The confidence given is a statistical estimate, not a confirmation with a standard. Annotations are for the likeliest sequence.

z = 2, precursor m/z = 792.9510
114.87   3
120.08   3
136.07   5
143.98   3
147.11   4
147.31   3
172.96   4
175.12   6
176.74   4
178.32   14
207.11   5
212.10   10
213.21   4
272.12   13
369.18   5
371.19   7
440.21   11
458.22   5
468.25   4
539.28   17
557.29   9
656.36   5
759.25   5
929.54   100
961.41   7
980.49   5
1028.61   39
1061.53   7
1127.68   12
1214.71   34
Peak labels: 175.12: y1 +R; 929.54: y9; 1028.61: y10 +V; 1127.68: y11 +V; 1214.71: y12 +S; 272.12: b3 +Q[Deamidated]AA; 371.19: b4 +V; 557.29: b6 +SV; 656.36: b7 +V; 440.21: b5-H2O; 539.28: b6-H2O
Proposed sequence: Q[Deamidated]AAVSVVPSASSLVIR (confidence 0.90)
Calculated mass: 1583.8883 Da
Precursor error: -0.5 ppm
Bond coverage: 6 of 15
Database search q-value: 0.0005
Neutral mass: 1583.887 Da
Order not fixed by the main ion series: Q1-A3, P8-I15

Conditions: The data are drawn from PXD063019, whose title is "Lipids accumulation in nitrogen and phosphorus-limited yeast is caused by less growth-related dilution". Organisms in this study: Yarrowia lipolytica and Rhodotorula toruloides. The sample: strain: IFO0880; material: cells; method: label-free data-dependent acquisition, Orbitrap Fusion Lumos. Protein cleavage by trypsin. Fragmentation: HCD.